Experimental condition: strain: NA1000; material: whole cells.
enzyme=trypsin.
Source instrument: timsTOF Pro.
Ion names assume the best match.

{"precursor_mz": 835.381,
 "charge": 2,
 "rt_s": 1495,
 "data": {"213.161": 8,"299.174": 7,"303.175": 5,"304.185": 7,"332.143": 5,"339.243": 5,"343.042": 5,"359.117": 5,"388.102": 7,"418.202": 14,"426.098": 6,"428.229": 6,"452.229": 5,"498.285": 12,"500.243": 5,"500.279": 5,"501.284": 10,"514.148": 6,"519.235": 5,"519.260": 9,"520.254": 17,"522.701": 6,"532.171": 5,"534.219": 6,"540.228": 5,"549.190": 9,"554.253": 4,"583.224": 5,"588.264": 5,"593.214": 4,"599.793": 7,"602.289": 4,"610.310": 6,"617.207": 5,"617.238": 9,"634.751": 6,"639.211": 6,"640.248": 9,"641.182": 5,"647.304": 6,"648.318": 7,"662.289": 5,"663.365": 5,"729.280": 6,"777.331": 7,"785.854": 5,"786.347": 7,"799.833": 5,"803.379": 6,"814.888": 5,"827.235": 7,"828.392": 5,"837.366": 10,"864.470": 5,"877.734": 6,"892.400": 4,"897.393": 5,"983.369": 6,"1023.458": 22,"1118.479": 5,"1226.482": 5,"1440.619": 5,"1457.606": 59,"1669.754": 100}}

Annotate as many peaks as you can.
b2 (213.161), y2 (303.175), y3 (418.202), b5 (500.279), y4 (519.260), y10-NH3++ (634.751), b6 (647.304), y13-NH3++ (777.331), y13++ (785.854), p-CH4SO++ (803.379), y7-NH3 (892.400), b9 (1023.458), y12 (1457.606), p (1669.754)

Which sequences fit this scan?
VITADM(ox)NDFQTDQR
Probability: 0.99